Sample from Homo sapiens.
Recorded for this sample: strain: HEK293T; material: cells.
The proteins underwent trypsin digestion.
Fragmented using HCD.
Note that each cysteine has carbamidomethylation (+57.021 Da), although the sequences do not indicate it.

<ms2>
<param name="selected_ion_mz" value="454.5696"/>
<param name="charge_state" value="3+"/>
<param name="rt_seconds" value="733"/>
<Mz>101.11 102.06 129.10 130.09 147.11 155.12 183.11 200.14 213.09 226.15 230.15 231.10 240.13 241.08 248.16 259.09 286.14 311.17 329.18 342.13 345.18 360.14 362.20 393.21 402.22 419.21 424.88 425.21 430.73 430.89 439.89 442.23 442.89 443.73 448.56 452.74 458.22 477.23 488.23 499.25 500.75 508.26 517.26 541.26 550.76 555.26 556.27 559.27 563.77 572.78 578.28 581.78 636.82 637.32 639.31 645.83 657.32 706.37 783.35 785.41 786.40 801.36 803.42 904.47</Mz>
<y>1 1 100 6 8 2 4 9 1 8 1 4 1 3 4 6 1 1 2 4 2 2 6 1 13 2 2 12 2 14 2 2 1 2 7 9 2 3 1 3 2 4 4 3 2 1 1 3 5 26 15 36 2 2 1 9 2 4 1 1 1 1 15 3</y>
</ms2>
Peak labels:
147.11 → y1
248.16 → y2
362.20 → y3
477.23 → y4
578.28 → y5
706.37 → y6
803.42 → y7
402.22 → y7^2
904.47 → y8
452.74 → y8^2
517.26 → y9^2
581.78 → y10^2
645.83 → y11^2
430.89 → y11^3
200.14 → b2
329.18 → b3
458.22 → b4
559.27 → b5
500.75 → b9^2
129.10 → y1-H2O
130.09 → y1-NH3
230.15 → y2-H2O
345.18 → y3-NH3
785.41 → y7-H2O
786.40 → y7-NH3
393.21 → y7-H2O^2
443.73 → y8-H2O^2
508.26 → y9-H2O^2
572.78 → y10-H2O^2
636.82 → y11-H2O^2
637.32 → y11-NH3^2
183.11 → b2-NH3
311.17 → b3-H2O
541.26 → b5-H2O
448.56 → p-H2O^3
213.09 → internal-ET-H2O
226.15 → internal-PK
231.10 → internal-ET
241.08 → internal-EE-H2O
259.09 → internal-EE
342.13 → internal-EET-H2O
360.14 → internal-EET
442.23 → internal-PKTD
488.23 → internal-KEET
556.27 → internal-PKTDN
657.32 → internal-PKTDNT
101.11 → immonium K
102.06 → immonium E
Match: AKEETPKTDNTK (99%)
Elemental formula: C56H96N16O23; Precursor error: +2.6 ppm; Share of listed intensity explained: 90%; Cleavages seen: 11 of 11; Protein match: E3 ubiquitin-protein ligase RBBP6 (RBBP6, Q7Z6E9); Location: 1062-1073; Precursor neutral mass: 1360.687 Da; Order not shown by the fragments: none